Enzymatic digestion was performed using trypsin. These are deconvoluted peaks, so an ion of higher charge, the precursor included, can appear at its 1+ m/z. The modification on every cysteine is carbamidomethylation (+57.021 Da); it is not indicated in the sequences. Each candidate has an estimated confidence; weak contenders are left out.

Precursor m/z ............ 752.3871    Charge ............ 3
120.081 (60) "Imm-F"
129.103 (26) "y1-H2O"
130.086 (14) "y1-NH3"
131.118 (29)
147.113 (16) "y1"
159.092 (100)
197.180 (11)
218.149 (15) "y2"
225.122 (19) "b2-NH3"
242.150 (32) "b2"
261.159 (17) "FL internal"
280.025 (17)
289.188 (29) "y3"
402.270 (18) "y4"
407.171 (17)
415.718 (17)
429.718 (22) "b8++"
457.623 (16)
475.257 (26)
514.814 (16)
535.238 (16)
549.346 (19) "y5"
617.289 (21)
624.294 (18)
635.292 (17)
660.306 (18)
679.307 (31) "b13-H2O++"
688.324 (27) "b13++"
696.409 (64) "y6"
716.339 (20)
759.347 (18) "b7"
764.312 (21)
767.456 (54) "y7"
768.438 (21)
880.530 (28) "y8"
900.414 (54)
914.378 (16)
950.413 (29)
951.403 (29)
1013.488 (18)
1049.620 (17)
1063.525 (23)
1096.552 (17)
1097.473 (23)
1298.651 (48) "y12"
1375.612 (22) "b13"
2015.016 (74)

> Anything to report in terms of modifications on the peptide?
The answer is no.

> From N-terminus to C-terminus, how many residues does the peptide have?
The peptide has 21 residues.

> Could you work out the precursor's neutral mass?
Evaluating 3 × (m/z − 1.00728) gives 2254.139 Da.

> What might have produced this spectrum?
LQDGAHHVVDSSELAFFLAAK
Conf.: firm